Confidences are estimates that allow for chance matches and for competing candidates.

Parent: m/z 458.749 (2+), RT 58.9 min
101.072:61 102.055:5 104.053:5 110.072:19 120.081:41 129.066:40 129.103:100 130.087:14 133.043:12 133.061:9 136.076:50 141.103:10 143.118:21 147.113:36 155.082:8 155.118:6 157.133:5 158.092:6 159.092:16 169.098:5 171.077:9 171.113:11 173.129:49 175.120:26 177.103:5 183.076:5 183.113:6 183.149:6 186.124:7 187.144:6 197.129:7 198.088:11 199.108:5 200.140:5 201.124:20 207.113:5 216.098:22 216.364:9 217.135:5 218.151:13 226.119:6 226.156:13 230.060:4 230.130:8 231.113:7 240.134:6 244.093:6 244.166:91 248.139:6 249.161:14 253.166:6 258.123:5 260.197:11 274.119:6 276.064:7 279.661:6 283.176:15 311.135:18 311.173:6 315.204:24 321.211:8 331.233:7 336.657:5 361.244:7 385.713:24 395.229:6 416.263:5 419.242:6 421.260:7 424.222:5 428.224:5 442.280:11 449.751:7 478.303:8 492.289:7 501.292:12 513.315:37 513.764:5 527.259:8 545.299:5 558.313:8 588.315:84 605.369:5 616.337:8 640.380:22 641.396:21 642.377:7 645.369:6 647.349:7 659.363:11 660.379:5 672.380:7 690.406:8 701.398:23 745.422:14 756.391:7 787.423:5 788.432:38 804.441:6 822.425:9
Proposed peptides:
1. GASLSWAPK	99%
Mods: none | Formula: C42H65N11O12 | Calculated monoisotopic mass: 915.4814 Da | Bonds covered: 6 of 8 | Protein's organism: Mus musculus | Observed mass: 915.483 Da | Order not shown by the fragments: G1-A2, S5-W6
Ions assigned:
y_1: 147.113
y_2: 244.166
y_3: 315.204
y_5: 588.315
y_6: 701.398
y_7: 788.432
b_2: 129.066
b_3: 216.098
y_1-H2O: 129.103
y_1-NH3: 130.087
y_2-H2O: 226.156
y_7-H2O 2+: 385.713
b_3-H2O: 198.088
b_4-H2O: 311.173
a_2: 101.072
W immonium: 159.092

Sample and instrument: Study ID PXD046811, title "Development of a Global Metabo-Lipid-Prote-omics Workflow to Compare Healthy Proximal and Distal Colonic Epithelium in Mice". Taxonomy: Mus musculus. Sample details: genotype: wild type; health: healthy. Enzyme: trypsin. Instrument: Q Exactive HF-X (fragmentation by HCD).